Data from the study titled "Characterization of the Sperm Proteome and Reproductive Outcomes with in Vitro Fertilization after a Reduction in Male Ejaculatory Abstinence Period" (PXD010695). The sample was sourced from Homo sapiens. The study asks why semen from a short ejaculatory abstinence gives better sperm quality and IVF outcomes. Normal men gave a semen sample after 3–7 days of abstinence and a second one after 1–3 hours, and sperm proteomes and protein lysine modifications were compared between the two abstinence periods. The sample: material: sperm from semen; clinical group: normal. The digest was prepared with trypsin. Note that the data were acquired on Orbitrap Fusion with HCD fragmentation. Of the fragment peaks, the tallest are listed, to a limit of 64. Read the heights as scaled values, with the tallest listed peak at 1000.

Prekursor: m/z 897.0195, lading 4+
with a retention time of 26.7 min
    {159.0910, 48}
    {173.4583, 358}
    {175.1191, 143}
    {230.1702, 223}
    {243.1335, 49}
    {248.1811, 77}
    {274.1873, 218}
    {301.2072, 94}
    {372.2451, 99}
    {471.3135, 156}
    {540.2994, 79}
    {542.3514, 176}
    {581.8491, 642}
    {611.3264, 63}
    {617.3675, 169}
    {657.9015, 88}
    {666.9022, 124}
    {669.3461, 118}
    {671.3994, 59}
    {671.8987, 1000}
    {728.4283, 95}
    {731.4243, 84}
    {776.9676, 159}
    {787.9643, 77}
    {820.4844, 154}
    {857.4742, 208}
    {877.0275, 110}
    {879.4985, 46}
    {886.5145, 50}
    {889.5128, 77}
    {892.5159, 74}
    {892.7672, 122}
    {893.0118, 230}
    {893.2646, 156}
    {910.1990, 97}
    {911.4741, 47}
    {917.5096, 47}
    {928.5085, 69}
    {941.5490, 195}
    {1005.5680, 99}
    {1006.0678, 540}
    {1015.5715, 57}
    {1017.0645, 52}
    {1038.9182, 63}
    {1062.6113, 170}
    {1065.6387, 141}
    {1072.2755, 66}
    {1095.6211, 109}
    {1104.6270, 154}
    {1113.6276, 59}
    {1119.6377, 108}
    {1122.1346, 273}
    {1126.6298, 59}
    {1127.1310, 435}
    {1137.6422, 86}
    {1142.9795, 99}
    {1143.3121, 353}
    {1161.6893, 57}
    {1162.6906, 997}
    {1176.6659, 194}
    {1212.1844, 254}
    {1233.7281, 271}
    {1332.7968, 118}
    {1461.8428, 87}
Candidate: [+229.1629]-AAVAWEAGK[+229.1629]PLSIEEIEVAPPK[+229.1629]AHEVR
Match confidence: 0.99
Modified residues: a TMT 6/10/11-plex tag on the N-terminus, a TMT 6/10/11-plex tag on K9 and a TMT 6/10/11-plex tag on K22; Cleavages seen: 21 of 26; Protein: Alcohol dehydrogenase class-3 (ADH5, P11766); Protein positions: 10-36; Species: Homo sapiens; Order not shown by the fragments: G8-K9, P10-L11, P21-K22, A23-E25
Assignments: 175.1191 = y1; 274.1873 = y2; 611.3264 = y5; 1065.6387 = y7; 1162.6906 = y8; 581.8491 = y8 2+; 1233.7281 = y9; 617.3675 = y9 2+; 1332.7968 = y10; 666.9022 = y10 2+; 1461.8428 = y11; 731.4243 = y11 2+; 787.9643 = y12 2+; 1017.0645 = y16 2+; 1122.1346 = y18 2+; 886.5145 = y20 3+; 910.1990 = y21 3+; 1038.9182 = y24 3+; 1095.6211 = y26 3+; 301.2072 = b1; 372.2451 = b2; 471.3135 = b3; 542.3514 = b4; 728.4283 = b5; 857.4742 = b6; 928.5085 = b7; 671.8987 = b9 2+; 776.9676 = b11 2+; 820.4844 = b12 2+; 877.0275 = b13 2+; 941.5490 = b14 2+; 1006.0678 = b15 2+; 1062.6113 = b16 2+; 1127.1310 = b17 2+; 1176.6659 = b18 2+; 1212.1844 = b19 2+; 1104.6270 = b25 3+; 1137.6422 = b26 3+; 657.9015 = y10-H2O 2+; 1113.6276 = y18-NH3 2+; 892.5159 = prec-H2O 4+; 892.7672 = prec-NH3 4+; 243.1335 = IE internal; 540.2994 = PLSIE internal; 669.3461 = PLSIEE internal; 889.5128 = PPK[+229.1629]AHE internal; 159.0910 = immonium W; 230.1702 = whole tag; 893.0118 = prec-NH3 4+ isotope; 893.2646 = prec-NH3 4+ 2nd isotope